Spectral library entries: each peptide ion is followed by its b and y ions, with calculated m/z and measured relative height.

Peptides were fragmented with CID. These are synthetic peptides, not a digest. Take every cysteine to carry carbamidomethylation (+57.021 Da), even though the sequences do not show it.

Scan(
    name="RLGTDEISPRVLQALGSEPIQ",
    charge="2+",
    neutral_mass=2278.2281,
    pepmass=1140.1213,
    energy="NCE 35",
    moz=np.array([357.213, 428.262, 486.256, 543.289, 655.875, 672.331, 733.410, 747.917, 768.928, 785.415, 814.430, 825.470, 853.981, 872.447, 897.497, 926.494, 962.018, 969.500, 977.018, 1010.545, 1055.573, 1067.087, 1125.601, 1224.670, 1310.743, 1337.754, 1407.795, 1494.828, 1607.911, 1706.955, 1736.954, 1851.981, 1923.029]),
    h=np.array([20, 20, 30, 639, 40, 140, 40, 20, 40, 70, 10, 50, 140, 90, 110, 20, 999, 10, 40, 60, 20, 280, 50, 10, 10, 10, 150, 80, 170, 10, 669, 20, 20]),
    assignment=["y3", "b4", "y4", "b5", "y12++", "b6", "b13++", "y14++", "b14++", "b7", "y8", "b15++", "b16++", "b8", "b17++", "y17++", "b18++", "b9", "y18++", "b19++", "y10", "b20++", "b10", "b11", "y12", "b12", "y13", "y14", "y15", "b16", "y16", "y17", "b18"]
)

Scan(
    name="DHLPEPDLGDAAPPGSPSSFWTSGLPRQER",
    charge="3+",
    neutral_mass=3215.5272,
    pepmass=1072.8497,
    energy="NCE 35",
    moz=np.array([366.177, 592.273, 804.352, 824.416, 896.442, 917.436, 944.969, 974.458, 993.495, 994.455, 1029.014, 1064.532, 1089.485, 1122.046, 1150.556, 1160.522, 1207.098, 1231.559, 1264.612, 1313.138, 1426.186, 1482.686]),
    h=np.array([70, 10, 10, 30, 10, 10, 10, 10, 180, 50, 40, 70, 20, 10, 30, 10, 130, 40, 10, 170, 999, 90]),
    assignment=["b3", "b5", "b7", "y14++", "y16++", "b8", "y17++", "b9", "y18++", "b20++", "y19++", "y20++", "b10", "y21++", "y22++", "b11", "y23++", "b12", "y24++", "y25++", "y27++", "b15"]
)

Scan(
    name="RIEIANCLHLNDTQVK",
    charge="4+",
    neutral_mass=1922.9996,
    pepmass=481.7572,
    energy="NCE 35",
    moz=np.array([292.182, 349.203, 399.235, 409.877, 429.219, 445.571, 447.891, 471.570, 475.287, 509.265, 512.319, 534.296, 583.356, 614.311, 671.333, 697.399, 706.851, 763.393]),
    h=np.array([190, 30, 120, 20, 90, 10, 230, 160, 20, 30, 360, 210, 80, 130, 999, 10, 150, 10]),
    assignment=["b5++", "b6++", "b3", "y10+++", "b7++", "b11+++", "y11+++", "y12+++", "y4", "y13+++", "b4", "y9++", "b5", "y10++", "y11++", "b6", "y12++", "y13++"]
)

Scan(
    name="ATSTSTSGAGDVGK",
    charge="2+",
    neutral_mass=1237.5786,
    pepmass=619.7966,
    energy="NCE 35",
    moz=np.array([204.134, 260.124, 303.203, 361.172, 418.230, 439.714, 448.204, 475.251, 490.238, 533.754, 546.288, 549.251, 584.278, 603.310, 636.284, 690.342, 764.342, 791.389, 878.421, 936.391, 979.469, 1035.459, 1066.501, 1092.480]),
    h=np.array([85, 21, 170, 106, 42, 42, 64, 213, 21, 319, 128, 64, 149, 574, 42, 489, 85, 510, 999, 191, 213, 128, 276, 64]),
    assignment=["y2", "b3", "y3", "b4", "y4", "y10++", "b5", "y5", "y11++", "y12++", "y6", "b6", "y13++", "y7", "b7", "y8", "b9", "y9", "y10", "b11", "y11", "b12", "y12", "b13"]
)

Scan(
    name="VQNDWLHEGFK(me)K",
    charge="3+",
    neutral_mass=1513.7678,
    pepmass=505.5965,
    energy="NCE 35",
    moz=np.array([228.134, 380.211, 436.753, 457.204, 529.793, 587.306, 622.356, 643.283, 644.328, 708.357]),
    h=np.array([80, 20, 20, 20, 80, 60, 10, 10, 999, 190]),
    assignment=["b2", "y6++", "y7++", "b4", "y8++", "y9++", "y5", "b5", "y10++", "y11++"]
)

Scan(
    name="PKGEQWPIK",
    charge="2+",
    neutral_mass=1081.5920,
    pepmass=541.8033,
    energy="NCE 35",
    moz=np.array([226.155, 260.197, 283.176, 357.250, 412.219, 468.751, 493.277, 671.388, 726.357, 800.430, 823.410, 857.452, 936.494, 985.547]),
    h=np.array([170, 20, 10, 180, 100, 20, 420, 110, 190, 40, 20, 999, 220, 50]),
    assignment=["b2", "y2", "b3", "y3", "b4", "b8++", "y8++", "y5", "b6", "y6", "b7", "y7", "b8", "y8"]
)

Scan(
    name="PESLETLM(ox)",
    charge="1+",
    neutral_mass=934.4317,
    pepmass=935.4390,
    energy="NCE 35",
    moz=np.array([279.137, 314.135, 380.185, 427.219, 509.228, 556.261, 622.312, 657.309, 709.344, 770.393]),
    h=np.array([28, 83, 55, 97, 83, 708, 69, 389, 97, 999]),
    assignment=["y2", "b3", "y3", "b4", "y4", "b5", "y5", "b6", "y6", "b7"]
)

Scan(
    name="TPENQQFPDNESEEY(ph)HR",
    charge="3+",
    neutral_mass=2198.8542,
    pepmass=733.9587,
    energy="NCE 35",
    moz=np.array([278.107, 312.178, 328.150, 342.629, 407.150, 442.193, 450.666, 515.187, 555.208, 570.252, 572.209, 629.722, 678.249, 684.250, 698.310, 751.783, 813.293, 845.379, 879.841, 900.325, 936.863, 942.432, 1001.384, 1013.379, 1029.367, 1049.911, 1057.458, 1143.410, 1171.501, 1258.437, 1300.544, 1355.490]),
    h=np.array([20, 40, 30, 70, 20, 60, 100, 40, 140, 140, 230, 70, 999, 240, 310, 340, 50, 190, 60, 260, 230, 20, 50, 50, 50, 30, 110, 30, 30, 30, 40, 40]),
    assignment=["y3++", "y2", "b3", "y4++", "y5++", "b4", "y6++", "y7++", "y3", "b5", "y8++", "y9++", "y10++", "y4", "b6", "y11++", "y5", "b7", "y13++", "y6", "y14++", "b8", "y15++", "b16++", "y7", "y16++", "b9", "y8", "b10", "y9", "b11", "y10"]
)

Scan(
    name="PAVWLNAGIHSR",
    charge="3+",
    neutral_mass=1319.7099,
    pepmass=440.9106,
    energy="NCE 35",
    moz=np.array([169.097, 175.119, 200.109, 256.651, 262.151, 268.166, 285.161, 320.680, 377.701, 399.210, 434.243, 454.245, 512.294, 527.283, 530.290, 567.329, 569.315, 573.806, 576.817, 612.336, 640.353, 681.372, 752.409, 754.395, 809.430, 867.480]),
    h=np.array([260, 40, 80, 30, 100, 150, 80, 100, 130, 270, 130, 60, 90, 390, 80, 100, 310, 20, 999, 280, 120, 50, 10, 140, 30, 70]),
    assignment=["b2", "y1", "y3++", "y4++", "y2", "b3", "y5++", "y6++", "y7++", "y3", "y8++", "b4", "y4", "y9++", "b10++", "b5", "y5", "b11++", "y10++", "y11++", "y6", "b6", "b7", "y7", "b8", "y8"]
)

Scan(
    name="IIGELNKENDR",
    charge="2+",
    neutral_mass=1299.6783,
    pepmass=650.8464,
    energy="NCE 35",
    moz=np.array([227.175, 284.197, 290.146, 388.188, 404.189, 413.239, 444.730, 509.252, 526.324, 533.231, 537.762, 594.304, 640.366, 661.326, 768.461, 775.369, 888.453, 897.504, 1011.547, 1017.496, 1074.517, 1126.574, 1187.601]),
    h=np.array([60, 30, 10, 10, 90, 110, 70, 50, 20, 220, 999, 360, 10, 110, 30, 330, 290, 50, 10, 30, 569, 180, 10]),
    assignment=["b2", "b3", "y2", "y6++", "y3", "b4", "y7++", "y8++", "b5", "y4", "y9++", "y10++", "b6", "y5", "b7", "y6", "y7", "b8", "b9", "y8", "y9", "b10", "y10"]
)